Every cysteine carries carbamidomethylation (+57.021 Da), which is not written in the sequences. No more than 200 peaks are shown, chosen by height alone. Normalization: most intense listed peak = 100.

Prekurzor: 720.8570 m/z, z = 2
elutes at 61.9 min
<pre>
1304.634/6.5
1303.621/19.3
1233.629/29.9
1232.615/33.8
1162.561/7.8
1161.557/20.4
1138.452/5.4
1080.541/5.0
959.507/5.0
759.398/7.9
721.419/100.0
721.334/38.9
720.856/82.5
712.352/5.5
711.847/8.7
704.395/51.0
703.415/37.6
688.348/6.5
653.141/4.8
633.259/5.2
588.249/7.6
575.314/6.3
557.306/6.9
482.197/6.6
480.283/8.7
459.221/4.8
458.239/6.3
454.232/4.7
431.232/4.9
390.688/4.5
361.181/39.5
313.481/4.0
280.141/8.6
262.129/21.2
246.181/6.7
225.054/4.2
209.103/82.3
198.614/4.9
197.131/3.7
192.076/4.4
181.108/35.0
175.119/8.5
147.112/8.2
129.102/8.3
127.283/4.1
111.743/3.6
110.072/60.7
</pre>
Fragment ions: 110.072 imm H; 175.119 y1; 181.108 a2; 209.103 b2; 262.129 b3-H2O; 280.141 b3; 361.181 y3; 482.197 b5; 711.847 precursor-H2O 2+; 712.352 precursor-H2O 2+ isotope; 720.856 precursor 2+; 759.398 y7; 959.507 y9; 1080.541 b11; 1161.557 y11; 1162.561 y11 isotope; 1232.615 y12; 1233.629 y12 isotope
Assignment: HAASDSIAVIDGER (0.90)
Elemental formula: C59H97N19O23
Monoisotopic mass: 1439.7005 Da
Precursor mass error: -0.7 ppm
Intensity explained: 55%
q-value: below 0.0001
Source protein: Enterobactin synthase component E (entE, Q8XBV3)
Residues: 34-47
Species: Escherichia coli
Stretches of unproven order: H1-A2, S4-D5, S6-I7, A8-D11, G12-E13

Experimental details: Species in the dataset: Escherichia coli and Bacillus subtilis subsp. subtilis 6051-HGW. Sample conditions: strain: K12; material: cells; medium: M9 minimal medium with glucose; treatment: glucose-2-13C labeling; dose: 0% 13C2 glucose (natural abundance). Digestion enzyme: trypsin. The instrument was Q Exactive Plus, and the fragmentation method was HCD.